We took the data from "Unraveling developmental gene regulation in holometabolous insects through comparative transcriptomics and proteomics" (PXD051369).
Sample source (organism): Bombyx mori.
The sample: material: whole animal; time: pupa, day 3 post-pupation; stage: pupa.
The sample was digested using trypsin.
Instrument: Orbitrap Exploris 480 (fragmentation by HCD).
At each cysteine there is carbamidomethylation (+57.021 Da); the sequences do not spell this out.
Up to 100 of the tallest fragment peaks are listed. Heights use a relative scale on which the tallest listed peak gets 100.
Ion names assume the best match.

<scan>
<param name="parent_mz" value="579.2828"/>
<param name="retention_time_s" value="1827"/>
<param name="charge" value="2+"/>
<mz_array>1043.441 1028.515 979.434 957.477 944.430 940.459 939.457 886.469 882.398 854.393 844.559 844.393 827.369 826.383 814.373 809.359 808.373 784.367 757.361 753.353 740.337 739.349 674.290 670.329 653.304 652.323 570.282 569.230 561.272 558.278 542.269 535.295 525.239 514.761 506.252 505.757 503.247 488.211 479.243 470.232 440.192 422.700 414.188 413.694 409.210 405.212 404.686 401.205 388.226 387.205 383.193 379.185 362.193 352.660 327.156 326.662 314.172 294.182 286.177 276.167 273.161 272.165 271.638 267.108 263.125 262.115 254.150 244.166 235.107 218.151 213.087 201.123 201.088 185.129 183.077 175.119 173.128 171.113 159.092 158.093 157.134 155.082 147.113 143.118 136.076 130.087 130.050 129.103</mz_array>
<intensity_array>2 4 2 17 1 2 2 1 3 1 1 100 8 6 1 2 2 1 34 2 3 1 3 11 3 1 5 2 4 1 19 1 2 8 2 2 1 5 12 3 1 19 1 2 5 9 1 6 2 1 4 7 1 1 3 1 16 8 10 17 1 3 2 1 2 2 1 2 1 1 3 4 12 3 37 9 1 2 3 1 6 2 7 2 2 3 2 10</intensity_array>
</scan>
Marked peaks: 844.393 y(7) | 183.077 b(2)-H2O | 757.361 y(6) | 542.269 y(4) | 422.700 y(7)^2+ | 276.167 y(2) | 957.477 y(8) | 314.172 b(3) | 479.243 y(8)^2+ | 201.088 b(2) | 670.329 y(5) | 286.177 a(3) | 175.119 y(1) | 405.212 y(3) | 827.369 y(7)-NH3 | 514.761 y(9)^2+ | 379.185 y(6)^2+ | 157.134 AL-CO internal | 826.383 y(7)-H2O | 401.205 b(4) | 570.282 precursor-H2O^2+ | 383.193 b(4)-H2O | 1028.515 y(9) | 201.123 LS internal | 185.129 AL internal | 653.304 y(5)-NH3 | 740.337 y(6)-NH3 | 327.156 y(5)-NH3^2+ | 882.398 b(8) | 940.459 y(8)-NH3 | 413.694 y(7)-H2O^2+ | 753.353 b(7) | 130.050 b(1) | 525.239 y(4)-NH3 | 505.757 y(9)-H2O^2+ | 506.252 y(9)-NH3^2+ | 158.093 y(1)-NH3 | 414.188 y(7)-NH3^2+ | 326.662 y(5)-H2O^2+ | 739.349 y(6)-H2O | 267.108 HE internal | 173.128 LS-CO internal | 652.323 y(5)-H2O | 440.192 SSQH internal
Likeliest peptide: [+42.0106]-SALSSQHETR
Match confidence: 0.99
PTMs: acetylation on the N-terminus | Mass error: +3.3 ppm | Intensity explained: 80% | Bonds covered: 9 of 9 | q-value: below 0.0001 | From protein: eIF-4F 25 kDa subunit (100037427, A1YVX2) | Protein's organism: Bombyx mori | Observed mass: 1156.551 Da